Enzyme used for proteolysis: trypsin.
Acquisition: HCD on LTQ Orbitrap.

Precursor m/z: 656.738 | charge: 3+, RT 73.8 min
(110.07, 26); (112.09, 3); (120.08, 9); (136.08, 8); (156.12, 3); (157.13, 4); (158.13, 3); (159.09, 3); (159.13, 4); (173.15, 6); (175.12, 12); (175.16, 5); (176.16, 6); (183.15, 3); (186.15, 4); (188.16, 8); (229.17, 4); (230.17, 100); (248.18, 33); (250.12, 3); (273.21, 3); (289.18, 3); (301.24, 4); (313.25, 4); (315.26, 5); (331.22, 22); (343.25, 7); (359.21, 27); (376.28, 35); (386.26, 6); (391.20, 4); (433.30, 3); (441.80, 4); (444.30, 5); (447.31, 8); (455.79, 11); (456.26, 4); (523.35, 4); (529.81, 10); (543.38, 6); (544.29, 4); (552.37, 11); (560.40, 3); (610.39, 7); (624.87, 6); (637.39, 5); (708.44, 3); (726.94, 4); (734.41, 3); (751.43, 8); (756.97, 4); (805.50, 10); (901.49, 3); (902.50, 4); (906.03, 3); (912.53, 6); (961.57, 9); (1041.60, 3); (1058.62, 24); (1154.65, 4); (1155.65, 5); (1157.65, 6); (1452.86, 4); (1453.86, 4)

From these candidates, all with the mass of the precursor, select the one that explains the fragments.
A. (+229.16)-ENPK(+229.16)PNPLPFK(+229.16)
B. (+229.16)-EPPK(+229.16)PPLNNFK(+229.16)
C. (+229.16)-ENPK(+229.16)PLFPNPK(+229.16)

Choice B ((+229.16)-EPPK(+229.16)PPLNNFK(+229.16)). Matched b and y ions stand at 4 for A, 13 for B and 3 for C.

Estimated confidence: 0.99
Explained peaks: imm(F) = 120.08; cleaved tag = 230.17; a1 = 331.22; b1 = 359.21; y1 = 376.28; b4^2 = 455.79; b2 = 456.26; y2 = 523.35; y7^2 = 529.81; PPK(+229.16) internal = 552.37; y3 = 637.39; y8^2 = 708.44; y4-NH3 = 734.41; y4 = 751.43; y9^2 = 756.97; y10^2 = 805.50; y6 = 961.57; y7-NH3 = 1041.60; y7 = 1058.62